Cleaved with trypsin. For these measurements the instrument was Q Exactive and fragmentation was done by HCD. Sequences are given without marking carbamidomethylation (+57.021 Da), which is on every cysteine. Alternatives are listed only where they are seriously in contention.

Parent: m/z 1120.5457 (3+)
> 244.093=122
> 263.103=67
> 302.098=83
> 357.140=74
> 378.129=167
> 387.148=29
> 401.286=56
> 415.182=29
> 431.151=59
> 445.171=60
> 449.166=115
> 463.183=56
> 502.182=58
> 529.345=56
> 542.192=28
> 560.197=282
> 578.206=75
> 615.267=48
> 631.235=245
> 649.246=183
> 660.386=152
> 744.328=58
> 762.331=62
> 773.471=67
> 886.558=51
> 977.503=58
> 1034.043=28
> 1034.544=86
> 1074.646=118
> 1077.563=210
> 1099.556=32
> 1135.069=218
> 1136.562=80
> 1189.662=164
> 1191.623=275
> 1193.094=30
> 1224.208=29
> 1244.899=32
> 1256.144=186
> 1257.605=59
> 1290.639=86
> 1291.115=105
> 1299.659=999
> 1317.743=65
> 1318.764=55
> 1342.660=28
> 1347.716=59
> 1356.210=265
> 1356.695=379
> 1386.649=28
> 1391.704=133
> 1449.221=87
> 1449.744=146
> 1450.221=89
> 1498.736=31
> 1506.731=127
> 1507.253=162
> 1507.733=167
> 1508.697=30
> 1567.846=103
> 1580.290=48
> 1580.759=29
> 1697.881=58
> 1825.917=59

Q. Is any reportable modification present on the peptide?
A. No, there is none to report.

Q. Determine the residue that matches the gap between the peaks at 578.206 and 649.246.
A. The step is 71.040; alanine (A) has residue mass 71.037 and matches it.

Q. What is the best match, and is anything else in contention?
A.
1. EAFDDAISELDSLQEESYKDSTLIMQLLR - very strong, 99%

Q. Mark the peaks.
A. 1299.659 y22++; 560.197 b5-H2O; 1191.623 y20++; 1356.210 y23++; 631.235 b6-H2O; 1135.069 y19++; 1077.563 y18++; 1256.144 y21++; 649.246 b6; 378.129 internal FDD; 1189.662 y10; 660.386 y5; 1391.704 y24++; 1506.731 y26++; 1074.646 y9; 449.166 internal AFDD; 1291.115 y22-NH3++; 1567.846 y13; 1449.221 y25++; 1290.639 y22-H2O++; 302.098 internal DDA; 578.206 b5; 263.103 internal FD; 773.471 y6; 1317.743 y11; 762.331 b7; 445.171 b4-H2O; 1825.917 y15; 744.328 b7-H2O; 977.503 y16++; 401.286 y3; 529.345 y4; 463.183 b4; 886.558 y7; 1580.290 y27++; 415.182 internal DDAI; 387.148 internal QEE; 1034.043 y17++

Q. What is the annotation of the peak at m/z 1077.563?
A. The identity of the m/z 1077.563 peak is y18++: the last 18 residues (SLQEESYKDSTLIMQLLR), charge 2+.

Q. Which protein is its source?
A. 14-3-3 domain-containing protein (NEMVEDRAFT_v1g104509, A7S4S2), residues 197 to 225.